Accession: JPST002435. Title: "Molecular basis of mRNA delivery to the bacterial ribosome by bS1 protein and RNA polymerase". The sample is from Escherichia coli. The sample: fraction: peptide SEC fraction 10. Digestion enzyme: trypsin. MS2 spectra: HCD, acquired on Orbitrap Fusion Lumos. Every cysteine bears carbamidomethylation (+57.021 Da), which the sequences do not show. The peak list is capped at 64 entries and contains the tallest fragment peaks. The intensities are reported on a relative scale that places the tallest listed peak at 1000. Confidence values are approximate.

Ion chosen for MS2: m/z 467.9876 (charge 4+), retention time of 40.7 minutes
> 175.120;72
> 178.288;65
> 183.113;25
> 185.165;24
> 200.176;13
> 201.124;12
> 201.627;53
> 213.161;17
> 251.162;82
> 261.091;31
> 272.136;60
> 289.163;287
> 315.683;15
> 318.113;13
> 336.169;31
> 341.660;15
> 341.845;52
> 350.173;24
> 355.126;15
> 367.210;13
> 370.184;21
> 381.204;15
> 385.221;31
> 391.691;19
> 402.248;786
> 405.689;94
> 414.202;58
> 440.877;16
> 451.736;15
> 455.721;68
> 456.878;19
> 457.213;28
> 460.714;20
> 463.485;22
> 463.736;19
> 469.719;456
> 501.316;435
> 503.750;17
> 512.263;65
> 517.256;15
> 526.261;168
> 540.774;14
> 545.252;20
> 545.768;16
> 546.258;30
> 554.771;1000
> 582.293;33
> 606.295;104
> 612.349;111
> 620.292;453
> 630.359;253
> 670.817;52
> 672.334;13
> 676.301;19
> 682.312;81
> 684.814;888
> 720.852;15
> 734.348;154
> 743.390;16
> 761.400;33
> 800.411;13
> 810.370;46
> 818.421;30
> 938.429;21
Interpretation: GREMAHQQIGMEVLNR [firm]
Molecular formula: C76H129N27O24S2; Theoretical neutral mass: 1867.9145 Da; Mass error: +3.6 ppm; Neutral mass: 1867.921 Da; Stretches of unproven order: G1-A5
Ion assignments: 175.12 [y1]; 185.17 [int VL-CO]; 201.63 [y3++]; 213.16 [int VL]; 251.16 [y4++]; 261.09 [int EM]; 272.14 [y2-NH3]; 289.16 [y2]; 315.68 [y5++]; 318.11 [int GME]; 341.66 [b6++]; 370.18 [b10+++]; 381.20 [y6++]; 385.22 [y3-NH3]; 402.25 [y3]; 405.69 [b7++]; 456.88 [b12+++]; 457.21 [b12+++ 13C]; 460.71 [b8-H2O++]; 463.49 [precursor-H2O++++]; 463.74 [precursor-NH3++++]; 469.72 [b8++]; 501.32 [y4]; 517.26 [b9-H2O++]; 526.26 [b9++]; 545.25 [b5]; 545.77 [b10-H2O++]; 546.26 [b10-NH3++]; 554.77 [b10++]; 612.35 [y5-H2O]; 620.29 [b11++]; 630.36 [y5]; 676.30 [b12-NH3++]; 682.31 [b6]; 684.81 [b12++]; 734.35 [b13++]; 743.39 [y6-H2O]; 761.40 [y6]; 800.41 [y7-H2O]; 810.37 [b7]; 818.42 [y7]; 938.43 [b8]